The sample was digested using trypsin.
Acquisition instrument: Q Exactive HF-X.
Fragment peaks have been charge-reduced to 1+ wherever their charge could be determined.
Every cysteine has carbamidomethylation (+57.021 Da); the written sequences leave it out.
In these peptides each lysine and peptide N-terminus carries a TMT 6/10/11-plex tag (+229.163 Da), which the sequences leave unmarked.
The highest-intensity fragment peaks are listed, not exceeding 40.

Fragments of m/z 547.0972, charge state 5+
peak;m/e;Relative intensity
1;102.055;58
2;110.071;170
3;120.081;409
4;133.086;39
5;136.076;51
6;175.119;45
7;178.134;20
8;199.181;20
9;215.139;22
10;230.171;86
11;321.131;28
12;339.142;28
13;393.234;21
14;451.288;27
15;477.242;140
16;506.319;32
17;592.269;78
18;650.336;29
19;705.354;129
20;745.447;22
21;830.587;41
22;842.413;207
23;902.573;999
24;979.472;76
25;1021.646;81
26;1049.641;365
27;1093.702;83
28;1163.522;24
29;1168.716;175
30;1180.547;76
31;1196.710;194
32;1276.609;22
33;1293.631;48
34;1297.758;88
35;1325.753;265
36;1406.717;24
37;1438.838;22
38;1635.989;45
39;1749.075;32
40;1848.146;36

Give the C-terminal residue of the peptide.
That is arginine (R).

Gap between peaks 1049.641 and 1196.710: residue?
It works out to 147.069, which fits phenylalanine (F) (residue mass 147.068).

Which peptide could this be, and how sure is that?
#1 IKSDFFELLSNHHLDSQSR - 99%

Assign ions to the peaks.
y1 175.119
y4 477.242
y5 592.269
y6 705.354
y7 842.413
y8 979.472
y10 1180.547
y11 1293.631
y12 1406.717
b4 902.573
b5 1049.641
b6 1196.710
b7 1325.753
b8 1438.838
y10-NH3 1163.522
y11-NH3 1276.609
a5 1021.646
a6 1168.716
a7 1297.758
internal-SNH-H2O 321.131
internal-SNH 339.142
E immonium 102.055
H immonium 110.071
F immonium 120.081
intact tag 230.171